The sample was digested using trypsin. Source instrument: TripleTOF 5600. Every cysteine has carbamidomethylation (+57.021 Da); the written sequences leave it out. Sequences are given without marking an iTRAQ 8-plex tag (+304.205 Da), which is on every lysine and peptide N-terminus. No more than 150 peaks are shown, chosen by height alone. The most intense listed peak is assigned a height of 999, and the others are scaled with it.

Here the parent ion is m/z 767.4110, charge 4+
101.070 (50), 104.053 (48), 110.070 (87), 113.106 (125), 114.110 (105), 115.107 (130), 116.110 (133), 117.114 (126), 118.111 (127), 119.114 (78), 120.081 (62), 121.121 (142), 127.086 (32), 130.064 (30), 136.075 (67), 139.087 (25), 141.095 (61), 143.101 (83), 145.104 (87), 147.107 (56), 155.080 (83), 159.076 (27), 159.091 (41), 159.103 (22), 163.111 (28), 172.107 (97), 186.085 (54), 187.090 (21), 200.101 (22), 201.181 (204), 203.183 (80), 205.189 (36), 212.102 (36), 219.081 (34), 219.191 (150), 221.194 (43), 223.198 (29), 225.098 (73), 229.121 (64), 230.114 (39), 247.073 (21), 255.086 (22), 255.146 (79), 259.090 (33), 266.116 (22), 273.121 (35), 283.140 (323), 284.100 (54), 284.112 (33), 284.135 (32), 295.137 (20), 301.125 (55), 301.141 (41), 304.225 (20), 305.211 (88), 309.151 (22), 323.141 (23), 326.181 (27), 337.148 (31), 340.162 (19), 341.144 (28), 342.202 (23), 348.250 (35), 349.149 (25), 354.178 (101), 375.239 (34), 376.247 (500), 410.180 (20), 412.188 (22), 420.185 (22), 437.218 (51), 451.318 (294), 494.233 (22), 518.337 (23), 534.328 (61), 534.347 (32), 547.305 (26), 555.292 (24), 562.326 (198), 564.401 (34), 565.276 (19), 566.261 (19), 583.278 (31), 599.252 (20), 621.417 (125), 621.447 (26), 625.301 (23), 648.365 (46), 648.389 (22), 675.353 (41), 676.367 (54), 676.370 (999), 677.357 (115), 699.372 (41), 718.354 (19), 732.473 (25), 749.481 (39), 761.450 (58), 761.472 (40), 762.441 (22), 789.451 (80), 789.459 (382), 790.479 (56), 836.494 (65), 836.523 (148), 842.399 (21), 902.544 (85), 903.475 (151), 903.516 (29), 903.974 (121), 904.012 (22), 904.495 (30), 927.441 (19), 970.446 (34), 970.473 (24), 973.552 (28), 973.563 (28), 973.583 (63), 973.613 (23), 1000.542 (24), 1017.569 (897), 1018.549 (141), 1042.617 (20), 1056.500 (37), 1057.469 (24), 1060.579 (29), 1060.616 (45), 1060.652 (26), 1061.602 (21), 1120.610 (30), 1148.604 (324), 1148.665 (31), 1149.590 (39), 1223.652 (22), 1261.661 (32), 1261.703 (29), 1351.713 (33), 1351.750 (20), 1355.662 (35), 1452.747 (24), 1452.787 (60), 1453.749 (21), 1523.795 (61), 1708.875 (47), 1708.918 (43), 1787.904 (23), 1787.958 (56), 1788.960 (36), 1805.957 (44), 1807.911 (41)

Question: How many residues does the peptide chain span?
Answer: Length: 23 residues.

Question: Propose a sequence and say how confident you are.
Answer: AWNIIDMIPGQATGAYSHSQGIK (firm, 99%)

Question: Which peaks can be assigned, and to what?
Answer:
mz,ion
101.070,imm(Q)
104.053,imm(M)
110.070,imm(H)
113.106,reporter
114.110,reporter
115.107,reporter
116.110,reporter
117.114,reporter
118.111,reporter
119.114,reporter
121.121,reporter
127.086,PG-CO internal
136.075,imm(Y)
155.080,PG internal
159.076,TG internal
159.091,imm(W)
172.107,QA-CO internal
186.085,GQ internal
200.101,QA internal
212.102,ATG-H2O internal
219.081,DM-CO internal
225.098,SH internal
230.114,ATG internal
247.073,DM internal
273.121,SQG internal
283.140,PGQ internal
305.211,tag ion
342.202,IID internal
348.250,a1
354.178,PGQA internal
375.239,y4 2+
376.247,b1
410.180,HSQG internal
451.318,y1
534.328,a2
562.326,b2
564.401,y2
621.417,y3
648.365,a3
676.367,y10 2+
676.370,b3
749.481,y4
789.459,b4
836.523,y5
902.544,b5
903.475,y15 2+
903.974,y15 2+ 13C
973.583,y6
1000.542,b6-NH3
1017.569,b6
1060.616,y7
1120.610,a7
1148.604,b7
1223.652,y8
1261.703,b8
1351.713,y10
1452.787,y11
1523.795,y12
1708.875,y14
1787.958,y15-H2O
1788.960,y15-H2O 13C
1805.957,y15

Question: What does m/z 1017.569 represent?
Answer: m/z 1017.569 is b6: the first 6 residues (AWNIID), charge 1+.

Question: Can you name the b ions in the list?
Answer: b1, b2, b3, b4, b5, b6, b7 and b8.